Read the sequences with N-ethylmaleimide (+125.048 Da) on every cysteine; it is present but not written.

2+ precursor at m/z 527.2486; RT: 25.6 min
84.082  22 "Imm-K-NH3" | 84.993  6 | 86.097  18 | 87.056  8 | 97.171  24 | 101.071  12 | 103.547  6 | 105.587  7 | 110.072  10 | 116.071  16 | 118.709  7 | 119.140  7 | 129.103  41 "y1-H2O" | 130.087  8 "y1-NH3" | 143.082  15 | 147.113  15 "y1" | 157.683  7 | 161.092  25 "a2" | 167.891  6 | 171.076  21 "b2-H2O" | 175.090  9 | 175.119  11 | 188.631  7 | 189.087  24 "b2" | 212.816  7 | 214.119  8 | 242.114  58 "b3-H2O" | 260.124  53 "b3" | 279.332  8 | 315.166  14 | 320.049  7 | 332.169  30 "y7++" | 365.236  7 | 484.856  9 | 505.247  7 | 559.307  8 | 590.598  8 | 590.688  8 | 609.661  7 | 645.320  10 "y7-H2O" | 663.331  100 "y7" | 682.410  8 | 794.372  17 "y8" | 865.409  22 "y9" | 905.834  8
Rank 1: STAMPSTGSSK 90%
Modified residues: none | Monoisotopic mass: 1052.4808 Da | Matched intensity: 60% | Bonds covered: 4 of 10

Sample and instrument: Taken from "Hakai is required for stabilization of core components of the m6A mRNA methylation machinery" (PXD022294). Source species: Drosophila melanogaster. Conditions of this sample: strain: S2R+; material: cells; genotype: control knockdown (lacZ dsRNA). Enzyme: trypsin. Acquisition details: instrument Q Exactive Plus, fragmentation HCD.